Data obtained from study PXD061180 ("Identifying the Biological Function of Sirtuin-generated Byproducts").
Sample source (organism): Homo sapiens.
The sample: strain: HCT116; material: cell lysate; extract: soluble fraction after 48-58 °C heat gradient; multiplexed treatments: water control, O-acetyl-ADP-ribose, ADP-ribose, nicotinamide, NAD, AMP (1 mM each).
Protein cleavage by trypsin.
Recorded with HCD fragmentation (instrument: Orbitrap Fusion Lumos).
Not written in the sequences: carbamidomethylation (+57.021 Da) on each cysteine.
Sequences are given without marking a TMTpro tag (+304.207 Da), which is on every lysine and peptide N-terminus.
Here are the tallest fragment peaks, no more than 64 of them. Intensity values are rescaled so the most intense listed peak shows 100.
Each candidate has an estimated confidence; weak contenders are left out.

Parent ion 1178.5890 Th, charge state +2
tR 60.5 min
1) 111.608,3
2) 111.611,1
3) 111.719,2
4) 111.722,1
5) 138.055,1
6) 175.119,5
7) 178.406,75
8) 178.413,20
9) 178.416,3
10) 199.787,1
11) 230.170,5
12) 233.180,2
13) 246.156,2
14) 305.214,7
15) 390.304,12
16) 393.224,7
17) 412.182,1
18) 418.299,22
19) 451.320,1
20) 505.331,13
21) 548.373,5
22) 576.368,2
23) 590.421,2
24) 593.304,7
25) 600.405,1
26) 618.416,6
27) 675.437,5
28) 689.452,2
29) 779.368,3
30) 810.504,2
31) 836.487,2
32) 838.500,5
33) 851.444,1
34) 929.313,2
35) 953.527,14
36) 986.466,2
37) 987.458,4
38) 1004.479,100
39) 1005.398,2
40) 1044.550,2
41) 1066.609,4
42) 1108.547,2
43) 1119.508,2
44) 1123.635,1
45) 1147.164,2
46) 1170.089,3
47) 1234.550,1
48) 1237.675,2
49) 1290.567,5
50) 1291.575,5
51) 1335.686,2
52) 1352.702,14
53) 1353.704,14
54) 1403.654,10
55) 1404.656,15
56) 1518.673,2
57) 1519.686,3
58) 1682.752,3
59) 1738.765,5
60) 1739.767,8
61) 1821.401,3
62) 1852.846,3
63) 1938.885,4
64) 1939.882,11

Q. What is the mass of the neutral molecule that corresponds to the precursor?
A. From (m/z − 1.00728) × 2 we get 2355.163 Da.

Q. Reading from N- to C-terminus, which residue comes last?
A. Arginine (R).

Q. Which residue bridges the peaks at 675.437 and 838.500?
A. With a residue mass of 163.063, tyrosine (Y) matches the gap of 163.063.

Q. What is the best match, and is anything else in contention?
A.
  ISLGYDIGNDPQGEAEFAR	0.99

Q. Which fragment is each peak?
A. 175.119 (y1), 246.156 (y2), 305.214 (whole tag), 390.304 (a1), 393.224 (y3), 412.182 (internal PQGE), 418.299 (b1), 505.331 (b2), 590.421 (a3), 593.304 (y5), 600.405 (b3-H2O), 618.416 (b3), 675.437 (b4), 779.368 (y7), 810.504 (a5), 838.500 (b5), 953.527 (b6), 986.466 (y9-H2O), 987.458 (y9-NH3), 1004.479 (y9), 1066.609 (b7), 1119.508 (y10), 1123.635 (b8), 1237.675 (b9), 1290.567 (y12), 1291.575 (y12 iso1), 1335.686 (b10-NH3), 1352.702 (b10), 1353.704 (b10 iso1), 1403.654 (y13), 1404.656 (y13 iso1), 1518.673 (y14), 1519.686 (y14 iso1), 1738.765 (y16), 1739.767 (y16 iso1), 1938.885 (y18)

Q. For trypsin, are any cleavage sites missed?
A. Missed sites: 0.

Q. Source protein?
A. Alpha-actinin-1 (ACTN1, P12814), residues 776 to 794.

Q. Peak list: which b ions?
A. b1, b2, b3, b4, b5, b6, b7, b8, b9 and b10.

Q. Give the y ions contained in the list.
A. y1, y2, y3, y5, y7, y9, y10, y12, y13, y14, y16 and y18.